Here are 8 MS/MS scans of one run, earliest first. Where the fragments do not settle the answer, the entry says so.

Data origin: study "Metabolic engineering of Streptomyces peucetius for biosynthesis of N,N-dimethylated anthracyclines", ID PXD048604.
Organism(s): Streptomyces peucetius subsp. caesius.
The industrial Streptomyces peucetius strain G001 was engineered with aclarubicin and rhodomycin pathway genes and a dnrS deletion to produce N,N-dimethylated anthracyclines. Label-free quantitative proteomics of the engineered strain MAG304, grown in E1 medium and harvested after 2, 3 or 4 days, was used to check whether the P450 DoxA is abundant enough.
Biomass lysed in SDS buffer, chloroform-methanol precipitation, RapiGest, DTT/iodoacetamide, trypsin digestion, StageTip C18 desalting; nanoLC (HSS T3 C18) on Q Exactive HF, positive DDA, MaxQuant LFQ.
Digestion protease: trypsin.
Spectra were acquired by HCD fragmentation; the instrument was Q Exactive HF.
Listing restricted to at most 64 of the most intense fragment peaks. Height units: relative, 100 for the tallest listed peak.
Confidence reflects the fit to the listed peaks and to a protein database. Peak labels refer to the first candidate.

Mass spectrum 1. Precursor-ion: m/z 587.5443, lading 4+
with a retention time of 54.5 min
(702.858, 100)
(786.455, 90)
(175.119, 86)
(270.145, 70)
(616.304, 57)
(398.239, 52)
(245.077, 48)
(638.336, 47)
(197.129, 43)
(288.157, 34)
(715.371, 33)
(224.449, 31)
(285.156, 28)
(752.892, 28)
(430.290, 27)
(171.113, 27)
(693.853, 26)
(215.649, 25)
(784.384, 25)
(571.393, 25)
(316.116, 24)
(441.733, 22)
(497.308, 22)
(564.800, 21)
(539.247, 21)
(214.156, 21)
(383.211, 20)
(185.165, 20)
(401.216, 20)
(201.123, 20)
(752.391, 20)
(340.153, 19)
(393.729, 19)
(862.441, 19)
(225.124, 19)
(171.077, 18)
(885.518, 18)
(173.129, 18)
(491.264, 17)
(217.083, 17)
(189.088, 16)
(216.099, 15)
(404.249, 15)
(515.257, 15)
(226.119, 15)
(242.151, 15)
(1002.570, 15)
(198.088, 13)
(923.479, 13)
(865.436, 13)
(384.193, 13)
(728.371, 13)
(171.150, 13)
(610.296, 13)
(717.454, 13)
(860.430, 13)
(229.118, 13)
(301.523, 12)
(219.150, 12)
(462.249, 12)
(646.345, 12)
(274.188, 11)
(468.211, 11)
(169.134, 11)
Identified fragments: 175.119 -> y1, 430.290 -> y3, 215.649 -> y3++, 441.733 -> y7++, 491.264 -> y8++, 564.800 -> y9++, 638.336 -> y10++, 702.858 -> y11++, 752.391 -> y12++, 242.151 -> b2, 728.371 -> y6-NH3, 865.436 -> y7-NH3, 693.853 -> y11-H2O++, 225.124 -> b2-NH3, 340.153 -> b3-NH3, 468.211 -> b4-H2O, 539.247 -> b5-H2O, 214.156 -> a2, 316.116 -> int. DEA, 752.892 -> y12++ iso1
First choice: QIDEAANTVEFFVHAEDVRR with an M+1 precursor
ID confidence: 0.80
Close rivals: QIDEAAN[+0.9840]TVEFFVHAEDVRR, 0.05
A deamidated peptide is hard to tell from a heavier isotope of the unmodified one.

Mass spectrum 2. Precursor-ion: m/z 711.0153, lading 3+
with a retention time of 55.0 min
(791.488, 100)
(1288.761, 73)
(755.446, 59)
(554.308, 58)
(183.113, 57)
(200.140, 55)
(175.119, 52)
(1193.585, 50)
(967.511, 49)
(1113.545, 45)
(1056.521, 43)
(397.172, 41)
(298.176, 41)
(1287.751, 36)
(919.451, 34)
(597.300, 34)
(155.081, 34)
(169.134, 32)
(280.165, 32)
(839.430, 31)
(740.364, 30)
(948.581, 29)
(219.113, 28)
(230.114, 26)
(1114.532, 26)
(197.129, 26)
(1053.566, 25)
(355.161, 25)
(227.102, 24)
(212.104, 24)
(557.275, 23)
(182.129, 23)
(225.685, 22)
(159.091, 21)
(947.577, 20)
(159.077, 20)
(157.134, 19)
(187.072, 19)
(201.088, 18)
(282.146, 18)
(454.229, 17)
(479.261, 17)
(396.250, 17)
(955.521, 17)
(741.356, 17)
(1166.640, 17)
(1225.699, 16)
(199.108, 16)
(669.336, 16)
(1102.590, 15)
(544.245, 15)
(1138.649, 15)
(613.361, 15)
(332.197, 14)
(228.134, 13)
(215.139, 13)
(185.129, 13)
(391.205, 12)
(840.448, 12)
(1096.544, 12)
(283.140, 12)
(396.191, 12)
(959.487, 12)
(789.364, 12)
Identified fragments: 175.119 -> y1, 554.308 -> y4, 669.336 -> y5, 740.364 -> y6, 839.430 -> y7, 967.511 -> y8, 1096.544 -> y9, 1193.585 -> y10, 597.300 -> y10++, 228.134 -> b2, 282.146 -> b3-NH3, 396.191 -> b4-H2O, 397.172 -> b4-NH3, 544.245 -> b5-NH3, 200.140 -> a2, 212.104 -> int. AGT-H2O, 230.114 -> int. AGT, 355.161 -> int. PEQ, 454.229 -> int. PEQV
First choice: QVADFFAGTPEQVADHLER with an M+1 precursor
ID confidence: 0.99
Close rivals: -
Modifications: none
Monoisotopic mass: 2129.0178 Da

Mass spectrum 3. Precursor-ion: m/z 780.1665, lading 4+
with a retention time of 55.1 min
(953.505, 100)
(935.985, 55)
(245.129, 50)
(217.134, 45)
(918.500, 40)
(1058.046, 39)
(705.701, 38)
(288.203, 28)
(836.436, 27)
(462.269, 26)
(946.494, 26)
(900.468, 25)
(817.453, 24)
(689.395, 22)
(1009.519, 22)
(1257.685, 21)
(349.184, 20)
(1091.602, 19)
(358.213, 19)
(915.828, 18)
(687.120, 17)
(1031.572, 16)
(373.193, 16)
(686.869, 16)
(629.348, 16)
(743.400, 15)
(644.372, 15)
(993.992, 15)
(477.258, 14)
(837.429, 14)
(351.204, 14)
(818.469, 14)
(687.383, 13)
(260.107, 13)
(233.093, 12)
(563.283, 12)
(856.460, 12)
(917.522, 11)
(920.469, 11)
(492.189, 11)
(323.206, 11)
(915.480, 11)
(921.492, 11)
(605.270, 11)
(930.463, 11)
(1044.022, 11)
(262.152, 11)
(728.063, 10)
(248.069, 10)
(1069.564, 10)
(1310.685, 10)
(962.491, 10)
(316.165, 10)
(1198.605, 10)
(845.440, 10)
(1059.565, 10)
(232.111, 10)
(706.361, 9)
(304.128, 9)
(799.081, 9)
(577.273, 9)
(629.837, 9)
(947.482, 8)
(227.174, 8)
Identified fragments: 262.152 -> y2, 349.184 -> y3, 462.269 -> y4, 689.395 -> y6, 817.453 -> y7, 918.500 -> y8, 1031.572 -> y9, 930.463 -> b8, 837.429 -> b16++, 993.992 -> b19++, 245.129 -> y2-NH3, 920.469 -> b18-H2O++
First choice: SIAMLREETGGKAVETPSEVLTQNILSSR with an M+1 precursor
ID confidence: 0.90
Close rivals: -
Modifications: none
Monoisotopic mass: 3115.6183 Da

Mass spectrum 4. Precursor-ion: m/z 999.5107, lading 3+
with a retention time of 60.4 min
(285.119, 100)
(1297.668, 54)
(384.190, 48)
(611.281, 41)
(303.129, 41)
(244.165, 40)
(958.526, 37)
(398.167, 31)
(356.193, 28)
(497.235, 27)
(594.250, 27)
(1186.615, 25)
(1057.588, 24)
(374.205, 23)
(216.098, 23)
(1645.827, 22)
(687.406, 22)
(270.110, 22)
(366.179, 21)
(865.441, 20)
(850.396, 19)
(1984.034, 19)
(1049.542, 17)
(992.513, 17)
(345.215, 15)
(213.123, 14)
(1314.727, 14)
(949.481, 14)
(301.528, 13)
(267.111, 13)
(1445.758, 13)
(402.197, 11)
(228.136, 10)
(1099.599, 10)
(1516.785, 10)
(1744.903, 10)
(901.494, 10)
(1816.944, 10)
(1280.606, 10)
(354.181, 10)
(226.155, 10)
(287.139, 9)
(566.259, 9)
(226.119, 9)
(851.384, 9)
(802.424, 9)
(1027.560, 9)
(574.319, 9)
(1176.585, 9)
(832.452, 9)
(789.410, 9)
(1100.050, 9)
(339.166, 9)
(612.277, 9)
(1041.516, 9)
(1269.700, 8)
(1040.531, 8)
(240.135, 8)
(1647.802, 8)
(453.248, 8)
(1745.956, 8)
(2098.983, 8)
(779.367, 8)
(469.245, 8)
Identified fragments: 244.165 -> y2, 345.215 -> y3, 574.319 -> y6, 687.406 -> y7, 802.424 -> y8, 901.494 -> y9, 958.526 -> y10, 1057.588 -> y11, 1186.615 -> y12, 1314.727 -> y13, 1445.758 -> y14, 1516.785 -> y15, 1645.827 -> y16, 1744.903 -> y17, 1984.034 -> y20, 992.513 -> y20++, 1049.542 -> y21++, 1297.668 -> y26++, 216.098 -> b3, 303.129 -> b4, 402.197 -> b5, 226.155 -> y2-H2O, 1040.531 -> y21-H2O++, 285.119 -> b4-H2O, 384.190 -> b5-H2O, 228.136 -> int. QV, 240.135 -> int. PAA, 270.110 -> int. PGN[+0.9840], 398.167 -> int. PGN[+0.9840]Q, 497.235 -> int. PGN[+0.9840]QV, 611.281 -> int. PGN[+0.9840]QVN
First choice: SAGSVPGN[+0.9840]QVNPAAVEAMKEVGVDISAATPK with an M+1 precursor
ID confidence: 0.70
Close rivals: SAGSVPGNQ[+0.9840]VNPAAVEAMKEVGVDISAATPK with an M+1 precursor, 0.20; something unlisted, 0.10

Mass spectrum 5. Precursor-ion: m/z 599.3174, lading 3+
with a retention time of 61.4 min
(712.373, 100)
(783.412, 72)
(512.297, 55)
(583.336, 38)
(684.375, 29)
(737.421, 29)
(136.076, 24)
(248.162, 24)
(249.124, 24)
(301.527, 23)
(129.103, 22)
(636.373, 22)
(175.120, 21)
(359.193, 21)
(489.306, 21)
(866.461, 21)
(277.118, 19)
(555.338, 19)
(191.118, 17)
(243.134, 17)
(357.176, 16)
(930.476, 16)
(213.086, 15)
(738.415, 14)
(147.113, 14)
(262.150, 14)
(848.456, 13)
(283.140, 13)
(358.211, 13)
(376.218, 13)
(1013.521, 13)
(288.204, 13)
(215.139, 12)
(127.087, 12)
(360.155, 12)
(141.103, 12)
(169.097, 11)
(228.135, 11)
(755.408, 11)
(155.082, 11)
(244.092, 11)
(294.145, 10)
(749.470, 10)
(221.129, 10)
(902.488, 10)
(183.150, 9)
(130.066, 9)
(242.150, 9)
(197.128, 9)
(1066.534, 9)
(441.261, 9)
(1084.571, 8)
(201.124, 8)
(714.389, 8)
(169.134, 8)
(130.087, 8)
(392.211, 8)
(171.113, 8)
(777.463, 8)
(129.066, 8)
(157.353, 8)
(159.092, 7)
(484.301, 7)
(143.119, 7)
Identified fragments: 147.113 -> y1, 248.162 -> y2, 376.218 -> y3, 489.306 -> y4, 636.373 -> y5, 737.421 -> y6, 866.461 -> y7, 1013.521 -> y8, 1084.571 -> y9, 441.261 -> b3, 221.129 -> b3++, 512.297 -> b4, 583.336 -> b5, 712.373 -> b6, 783.412 -> b7, 392.211 -> b7++, 930.476 -> b8, 129.103 -> y1-H2O, 130.087 -> y1-NH3, 358.211 -> y3-H2O, 359.193 -> y3-NH3, 848.456 -> y7-H2O, 484.301 -> a4, 555.338 -> a5, 684.375 -> a6, 902.488 -> a8, 228.135 -> int. LN, 242.150 -> int. LQ, 249.124 -> int. TF, 277.118 -> int. FE
First choice: [+57.0215]-RLNAAEAFETFLQTK
ID confidence: 0.70
Close rivals: something unlisted, 0.30

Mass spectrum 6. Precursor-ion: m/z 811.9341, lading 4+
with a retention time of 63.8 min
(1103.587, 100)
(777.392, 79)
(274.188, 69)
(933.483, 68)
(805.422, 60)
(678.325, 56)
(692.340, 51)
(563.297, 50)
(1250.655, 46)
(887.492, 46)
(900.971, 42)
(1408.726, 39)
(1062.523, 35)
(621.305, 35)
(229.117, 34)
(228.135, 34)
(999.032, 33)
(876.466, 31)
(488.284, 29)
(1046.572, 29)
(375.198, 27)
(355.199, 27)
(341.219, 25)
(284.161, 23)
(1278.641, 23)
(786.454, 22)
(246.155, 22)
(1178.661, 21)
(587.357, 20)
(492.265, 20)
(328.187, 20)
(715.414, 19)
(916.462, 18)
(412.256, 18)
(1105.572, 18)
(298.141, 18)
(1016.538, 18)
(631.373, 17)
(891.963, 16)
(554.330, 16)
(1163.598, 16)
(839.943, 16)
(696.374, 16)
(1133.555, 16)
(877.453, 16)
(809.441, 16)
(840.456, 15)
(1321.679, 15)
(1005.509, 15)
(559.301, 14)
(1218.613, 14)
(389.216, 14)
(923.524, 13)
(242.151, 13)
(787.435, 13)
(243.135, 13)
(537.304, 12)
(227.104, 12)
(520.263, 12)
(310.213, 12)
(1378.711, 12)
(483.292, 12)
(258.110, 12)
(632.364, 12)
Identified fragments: 492.265 -> y4, 563.297 -> y5, 678.325 -> y6, 777.392 -> y7, 876.466 -> y8, 1005.509 -> y9, 1062.523 -> y10, 1133.555 -> y11, 243.135 -> b2, 900.971 -> b17++, 999.032 -> b19++, 891.963 -> b17-H2O++, 1046.572 -> b20-H2O++, 242.151 -> int. LAG, 258.110 -> int. AGE, 284.161 -> int. SVP, 310.213 -> int. PVL, 328.187 -> int. EVV, 341.219 -> int. VLAG
First choice: IELKGDDGSTTVLRESVPVLAGEVVDASVMR with an M+2 precursor
ID confidence: 0.90
Close rivals: -
Modifications: none
Monoisotopic mass: 3241.6864 Da

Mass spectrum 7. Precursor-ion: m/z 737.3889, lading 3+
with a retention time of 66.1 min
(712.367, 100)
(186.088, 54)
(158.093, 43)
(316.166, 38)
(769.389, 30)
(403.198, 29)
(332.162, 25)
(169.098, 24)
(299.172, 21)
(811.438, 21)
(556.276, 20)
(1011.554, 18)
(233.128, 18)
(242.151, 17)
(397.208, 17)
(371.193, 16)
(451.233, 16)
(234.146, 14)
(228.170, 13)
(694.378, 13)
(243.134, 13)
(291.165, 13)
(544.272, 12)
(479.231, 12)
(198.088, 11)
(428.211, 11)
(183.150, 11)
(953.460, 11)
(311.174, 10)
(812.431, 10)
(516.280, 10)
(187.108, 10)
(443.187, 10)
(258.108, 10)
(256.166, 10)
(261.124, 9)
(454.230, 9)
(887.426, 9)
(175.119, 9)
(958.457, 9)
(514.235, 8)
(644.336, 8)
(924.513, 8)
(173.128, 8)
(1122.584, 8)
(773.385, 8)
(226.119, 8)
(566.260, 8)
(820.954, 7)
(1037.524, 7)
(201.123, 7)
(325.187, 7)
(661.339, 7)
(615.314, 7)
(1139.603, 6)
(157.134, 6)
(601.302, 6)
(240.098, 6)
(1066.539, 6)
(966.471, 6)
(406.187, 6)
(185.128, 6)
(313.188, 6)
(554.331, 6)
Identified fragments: 234.146 -> y2, 397.208 -> y3, 544.272 -> y4, 615.314 -> y5, 712.367 -> y6, 811.438 -> y7, 924.513 -> y8, 1011.554 -> y9, 1139.603 -> y10, 186.088 -> b2, 299.172 -> b3, 428.211 -> b4, 556.276 -> b5, 887.426 -> b8, 958.457 -> b9, 1122.584 -> y10-NH3, 158.093 -> a2, 157.134 -> int. AI-CO, 169.098 -> int. PA, 173.128 -> int. SL-CO, 185.128 -> int. AI, 201.123 -> int. SL, 226.119 -> int. QP, 233.128 -> int. PY-CO, 240.098 -> int. EQ-H2O, 242.151 -> int. IQ, 243.134 -> int. IE, 256.166 -> int. AAI, 258.108 -> int. EQ, 261.124 -> int. PY, 313.188 -> int. AIQ, 316.166 -> int. PAF, 332.162 -> int. PYA, 371.193 -> int. IEQ, 403.198 -> int. PYAA, 479.231 -> int. PAFY, 516.280 -> int. PYAAI, 566.260 -> int. PAFYS
First choice: [+57.0215]-GAIEQPYAAIQSLVPAFYSK
ID confidence: 0.75
Close rivals: something unlisted, 0.25

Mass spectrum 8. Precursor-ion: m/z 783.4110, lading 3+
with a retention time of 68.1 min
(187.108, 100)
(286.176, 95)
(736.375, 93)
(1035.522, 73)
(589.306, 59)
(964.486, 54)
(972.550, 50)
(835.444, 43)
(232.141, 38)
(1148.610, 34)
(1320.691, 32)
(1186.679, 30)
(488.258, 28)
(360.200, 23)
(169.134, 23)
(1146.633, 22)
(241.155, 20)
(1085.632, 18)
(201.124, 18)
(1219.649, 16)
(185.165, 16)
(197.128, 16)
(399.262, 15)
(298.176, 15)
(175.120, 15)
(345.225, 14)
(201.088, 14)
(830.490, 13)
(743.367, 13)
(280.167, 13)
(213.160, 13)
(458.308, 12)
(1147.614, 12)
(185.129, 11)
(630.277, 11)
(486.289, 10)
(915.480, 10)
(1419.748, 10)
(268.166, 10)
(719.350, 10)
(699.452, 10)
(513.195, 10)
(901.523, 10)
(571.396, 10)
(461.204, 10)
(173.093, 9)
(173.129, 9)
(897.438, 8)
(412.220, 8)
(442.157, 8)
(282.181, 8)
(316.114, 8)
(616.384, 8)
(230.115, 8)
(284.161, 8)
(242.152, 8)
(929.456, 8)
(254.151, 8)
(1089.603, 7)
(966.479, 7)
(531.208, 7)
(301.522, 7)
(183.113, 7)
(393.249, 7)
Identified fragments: no ion series assigned
First choice: unassigned